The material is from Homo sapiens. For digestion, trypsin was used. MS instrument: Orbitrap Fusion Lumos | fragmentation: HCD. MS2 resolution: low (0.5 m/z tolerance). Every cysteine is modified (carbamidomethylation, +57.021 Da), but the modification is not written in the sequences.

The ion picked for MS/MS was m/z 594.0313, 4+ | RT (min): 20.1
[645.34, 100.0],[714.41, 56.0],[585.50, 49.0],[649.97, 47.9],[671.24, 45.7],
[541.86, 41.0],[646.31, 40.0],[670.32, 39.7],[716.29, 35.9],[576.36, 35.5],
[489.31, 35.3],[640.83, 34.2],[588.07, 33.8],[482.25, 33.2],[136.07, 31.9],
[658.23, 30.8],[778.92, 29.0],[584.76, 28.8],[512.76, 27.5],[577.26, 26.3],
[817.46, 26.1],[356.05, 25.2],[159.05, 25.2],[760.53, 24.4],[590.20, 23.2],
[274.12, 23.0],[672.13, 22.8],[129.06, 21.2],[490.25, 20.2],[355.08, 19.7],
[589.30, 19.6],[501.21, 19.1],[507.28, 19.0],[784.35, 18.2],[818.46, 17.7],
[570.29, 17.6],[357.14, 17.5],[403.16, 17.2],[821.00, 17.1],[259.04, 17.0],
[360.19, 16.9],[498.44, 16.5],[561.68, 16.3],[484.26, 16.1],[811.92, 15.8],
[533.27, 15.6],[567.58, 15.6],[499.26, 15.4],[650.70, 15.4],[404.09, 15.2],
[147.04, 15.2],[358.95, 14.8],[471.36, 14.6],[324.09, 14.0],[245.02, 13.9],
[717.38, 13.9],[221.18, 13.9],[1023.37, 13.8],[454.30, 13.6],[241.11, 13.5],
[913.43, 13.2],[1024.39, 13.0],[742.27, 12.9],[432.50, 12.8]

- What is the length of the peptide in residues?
  22 amino acid residues.

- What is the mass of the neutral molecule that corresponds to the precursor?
  In daltons, 2372.096, from (m/z − 1.00728) × 4.

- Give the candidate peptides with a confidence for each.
  1. KSEHPESSLSSEEETAGVENVK (99%)

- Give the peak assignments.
  * 129.06 = y1-H2O
* 147.04 = y1
* 360.19 = y3
* 482.25 = b4
* 489.31 = y4
* 498.44 = b9²⁺
* 541.86 = b10²⁺
* 570.29 = y5-H2O
* 576.36 = b11-H2O²⁺
* 585.50 = b11²⁺
* 640.83 = b12-H2O²⁺
* 645.34 = y6
* 649.97 = b12²⁺
* 714.41 = b13²⁺
* 716.29 = y7
* 717.38 = y7 M+1
* 778.92 = b14²⁺
* 817.46 = y8
* 818.46 = y8 M+1

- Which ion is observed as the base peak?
  m/z 645.34 = y6; the last 6 residues (GVENVK), charge 1+.

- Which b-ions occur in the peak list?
  b4, b9, b10, b11, b12, b13 and b14.